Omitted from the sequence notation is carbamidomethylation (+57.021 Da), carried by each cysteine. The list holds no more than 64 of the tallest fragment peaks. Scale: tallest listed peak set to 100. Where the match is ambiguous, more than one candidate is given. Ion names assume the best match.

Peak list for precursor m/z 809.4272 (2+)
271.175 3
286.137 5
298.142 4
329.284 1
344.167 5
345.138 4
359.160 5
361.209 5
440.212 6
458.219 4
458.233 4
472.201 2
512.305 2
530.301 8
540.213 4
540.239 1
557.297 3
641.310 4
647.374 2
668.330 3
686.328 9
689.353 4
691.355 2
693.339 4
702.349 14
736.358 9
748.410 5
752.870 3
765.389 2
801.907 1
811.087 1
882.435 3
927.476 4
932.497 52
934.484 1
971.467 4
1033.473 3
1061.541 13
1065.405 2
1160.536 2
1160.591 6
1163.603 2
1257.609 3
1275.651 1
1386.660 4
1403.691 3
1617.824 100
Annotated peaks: y6 (647.374); y7 (748.410); y9 (932.497); y10 (1061.541); y11 (1160.591); y12 (1275.651); y13 (1403.691); y13++ (702.349); y14++ (752.870); b4 (458.219); b5 (557.297); b6 (686.328); b9 (971.467); b14++ (736.358); y9-NH3++ (458.233); y12-H2O (1257.609); y13-NH3 (1386.660); y13-H2O++ (693.339); b4-H2O (440.212); b6-H2O (668.330); b7-H2O (765.389); precursor (1617.824); internal-PST (286.137); internal-TQD (345.138); internal-QDVE (472.201)
Best hit: LTQDVEPSTSTSKPK [90%]
Molecular formula: C68H116N18O27 | Error: +8.7 ppm | Bonds covered: 9 of 14 | Protein: NFX-like protein (1700019M22Rik, Q9DA62) | Species: Mus musculus | Neutral mass: 1616.840 Da | Termini: one end was not made by the enzyme

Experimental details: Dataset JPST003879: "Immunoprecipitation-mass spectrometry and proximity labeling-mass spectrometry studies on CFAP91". The sample is from Mus musculus. The study asks which proteins interact with or lie close to the radial spoke 3 protein CFAP91 in mouse testis and sperm. Testis lysates from wild-type mice and from Cfap91 knockout mice rescued with a CFAP91-BioID2-3xFLAG transgene were immunoprecipitated with anti-FLAG. Sperm from the same genotypes were biotin-labelled and streptavidin pull-downs were analysed by LC-MS/MS. Conditions of this sample: method: nanoLC-MS/MS, timsTOF Pro. Enzyme: trypsin.